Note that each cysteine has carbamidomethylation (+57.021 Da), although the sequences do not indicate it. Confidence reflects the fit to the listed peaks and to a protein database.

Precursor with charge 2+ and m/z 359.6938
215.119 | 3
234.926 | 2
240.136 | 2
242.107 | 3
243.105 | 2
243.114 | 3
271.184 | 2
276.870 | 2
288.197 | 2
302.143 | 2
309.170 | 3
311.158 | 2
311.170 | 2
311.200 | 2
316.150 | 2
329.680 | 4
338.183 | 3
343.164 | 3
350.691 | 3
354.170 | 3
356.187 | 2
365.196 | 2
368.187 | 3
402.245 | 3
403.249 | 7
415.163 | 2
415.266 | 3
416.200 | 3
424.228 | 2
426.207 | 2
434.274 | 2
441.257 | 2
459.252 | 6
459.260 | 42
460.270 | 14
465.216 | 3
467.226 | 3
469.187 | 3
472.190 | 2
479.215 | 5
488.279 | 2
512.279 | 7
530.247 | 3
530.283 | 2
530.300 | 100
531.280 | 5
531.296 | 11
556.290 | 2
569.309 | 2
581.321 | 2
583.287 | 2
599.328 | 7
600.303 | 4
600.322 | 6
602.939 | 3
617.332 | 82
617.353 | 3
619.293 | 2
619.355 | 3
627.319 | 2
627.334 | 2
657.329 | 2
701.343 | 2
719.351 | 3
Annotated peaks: 243.105 is AGN internal | 309.170 is y6 2+ | 350.691 is precursor-H2O 2+ | 402.245 is y3 | 441.257 is y4-H2O | 459.260 is y4 | 530.300 is y5 | 599.328 is y6-H2O | 600.303 is y6-NH3 | 617.332 is y6
Candidate: TSAGNLR (confidence 0.98)
Modifications: none
Chemical formula: C28H51N11O11
Calculated mass: 717.3770 Da
Explained intensity: 60%
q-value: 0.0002
Measured neutral mass: 717.373 Da
Order not fixed by the main ion series: N5-R7

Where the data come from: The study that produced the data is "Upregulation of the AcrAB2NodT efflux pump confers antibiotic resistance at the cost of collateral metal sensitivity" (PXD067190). The biological source of the sample is Caulobacter vibrioides. Recorded for this sample: material: whole cells (total protein fraction). Proteins were subjected to digestion with trypsin. The instrument in this experiment was timsTOF Pro.